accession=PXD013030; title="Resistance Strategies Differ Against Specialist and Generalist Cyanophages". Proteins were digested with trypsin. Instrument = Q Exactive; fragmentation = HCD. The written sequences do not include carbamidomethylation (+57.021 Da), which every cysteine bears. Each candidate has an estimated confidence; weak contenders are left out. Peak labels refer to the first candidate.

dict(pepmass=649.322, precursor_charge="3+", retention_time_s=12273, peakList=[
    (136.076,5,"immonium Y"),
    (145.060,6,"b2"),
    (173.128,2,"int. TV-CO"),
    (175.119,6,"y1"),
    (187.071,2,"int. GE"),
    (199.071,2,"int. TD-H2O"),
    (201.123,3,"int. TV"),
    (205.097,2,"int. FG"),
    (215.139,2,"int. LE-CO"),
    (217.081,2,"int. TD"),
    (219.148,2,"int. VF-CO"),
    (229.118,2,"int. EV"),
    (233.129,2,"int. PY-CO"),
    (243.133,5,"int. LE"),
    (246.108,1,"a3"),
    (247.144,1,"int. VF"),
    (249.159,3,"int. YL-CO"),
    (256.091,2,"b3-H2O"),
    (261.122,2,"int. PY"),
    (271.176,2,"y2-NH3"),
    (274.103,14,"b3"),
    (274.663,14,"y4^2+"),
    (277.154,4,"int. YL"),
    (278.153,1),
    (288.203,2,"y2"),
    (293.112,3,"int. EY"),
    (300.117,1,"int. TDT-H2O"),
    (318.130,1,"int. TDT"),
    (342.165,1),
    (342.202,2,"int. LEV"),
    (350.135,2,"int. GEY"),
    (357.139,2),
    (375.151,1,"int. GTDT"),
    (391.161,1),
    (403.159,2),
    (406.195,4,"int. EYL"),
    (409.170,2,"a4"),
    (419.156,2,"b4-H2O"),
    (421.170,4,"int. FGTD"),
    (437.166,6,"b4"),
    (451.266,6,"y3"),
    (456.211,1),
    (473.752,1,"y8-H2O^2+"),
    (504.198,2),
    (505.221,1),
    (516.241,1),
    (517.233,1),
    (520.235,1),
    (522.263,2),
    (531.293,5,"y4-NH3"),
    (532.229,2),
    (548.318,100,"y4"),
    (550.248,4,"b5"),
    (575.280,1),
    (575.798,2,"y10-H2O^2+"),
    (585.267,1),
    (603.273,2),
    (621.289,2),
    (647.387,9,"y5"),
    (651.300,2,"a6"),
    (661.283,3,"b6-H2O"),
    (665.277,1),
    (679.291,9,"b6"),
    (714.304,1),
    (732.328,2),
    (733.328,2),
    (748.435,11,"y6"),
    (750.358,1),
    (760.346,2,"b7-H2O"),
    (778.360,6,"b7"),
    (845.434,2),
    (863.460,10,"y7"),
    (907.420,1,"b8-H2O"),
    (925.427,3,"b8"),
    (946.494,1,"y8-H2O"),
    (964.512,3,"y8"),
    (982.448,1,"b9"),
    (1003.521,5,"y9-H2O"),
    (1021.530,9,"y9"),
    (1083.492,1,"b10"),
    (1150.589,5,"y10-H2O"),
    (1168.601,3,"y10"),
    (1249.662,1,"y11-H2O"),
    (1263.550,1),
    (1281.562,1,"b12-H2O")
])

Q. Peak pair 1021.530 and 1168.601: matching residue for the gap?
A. The step is 147.071; phenylalanine (F) has residue mass 147.068 and matches it.

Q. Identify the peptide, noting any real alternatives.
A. SGEYLEVFGTDTVPYLR
ID confidence: 99%

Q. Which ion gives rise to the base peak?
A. Assignment for m/z 548.318: y4, i.e. the last 4 residues (PYLR), charge 1+.